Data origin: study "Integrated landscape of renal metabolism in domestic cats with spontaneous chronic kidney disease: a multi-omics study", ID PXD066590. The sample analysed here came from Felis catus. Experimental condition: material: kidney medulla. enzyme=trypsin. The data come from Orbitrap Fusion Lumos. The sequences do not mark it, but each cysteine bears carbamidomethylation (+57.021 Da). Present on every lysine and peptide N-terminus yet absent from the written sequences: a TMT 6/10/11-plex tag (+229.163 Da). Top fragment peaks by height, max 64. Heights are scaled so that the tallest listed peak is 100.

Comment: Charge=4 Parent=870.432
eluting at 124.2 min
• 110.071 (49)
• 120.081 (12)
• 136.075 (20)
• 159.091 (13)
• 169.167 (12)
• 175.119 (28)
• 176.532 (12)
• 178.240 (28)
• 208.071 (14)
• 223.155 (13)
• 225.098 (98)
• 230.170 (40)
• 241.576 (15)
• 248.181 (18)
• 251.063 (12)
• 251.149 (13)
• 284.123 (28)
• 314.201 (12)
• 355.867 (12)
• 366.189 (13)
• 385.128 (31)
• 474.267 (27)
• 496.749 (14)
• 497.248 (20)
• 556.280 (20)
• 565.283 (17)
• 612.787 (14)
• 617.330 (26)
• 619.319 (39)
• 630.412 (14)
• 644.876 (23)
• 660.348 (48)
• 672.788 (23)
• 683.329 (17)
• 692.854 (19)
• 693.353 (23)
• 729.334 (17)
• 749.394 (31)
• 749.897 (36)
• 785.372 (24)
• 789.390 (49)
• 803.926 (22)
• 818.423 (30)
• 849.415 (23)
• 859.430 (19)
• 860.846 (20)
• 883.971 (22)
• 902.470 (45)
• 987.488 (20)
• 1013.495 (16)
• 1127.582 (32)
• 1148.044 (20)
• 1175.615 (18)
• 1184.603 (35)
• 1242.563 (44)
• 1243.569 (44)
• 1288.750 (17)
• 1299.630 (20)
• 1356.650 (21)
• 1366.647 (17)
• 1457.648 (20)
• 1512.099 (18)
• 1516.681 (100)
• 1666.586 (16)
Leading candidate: CLNNQQLHFLHIGSCQDGPQLEWGLER (99%)
PTMs: only the fixed ones
Elemental formula: C148[13C]4H233N44[15N]O45S2
Calculated monoisotopic mass: 3477.6873 Da
Matched intensity: 40%
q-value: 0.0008
Protein: Complement component C6 (C6, A0ABI7YTL9)
Taxon: Felis catus
Neutral mass: 3477.699 Da
Order not fixed by the main ion series: C1-N3, N4-Q5, L7-H8, H11-Q16, P19-Q20, G24-E26
Fragment annotation: 175.119 [y1+] | 474.267 [y4+] | 660.348 [y5+] | 789.390 [y6+] | 902.470 [y7+] | 1127.582 [y9+] | 1184.603 [y10+] | 1299.630 [y11+] | 617.330 [b3+] | 859.430 [b5+] | 987.488 [b6+] | 619.319 [b8++] | 692.854 [b9++] | 749.394 [b10++] | 1148.044 [b17++] | 1013.495 [y8-NH3+] | 110.071 [immonium H] | 120.081 [immonium F] | 159.091 [immonium W] | 230.170 [tag ion] | 693.353 [b9++ iso1] | 749.897 [b10++ iso1]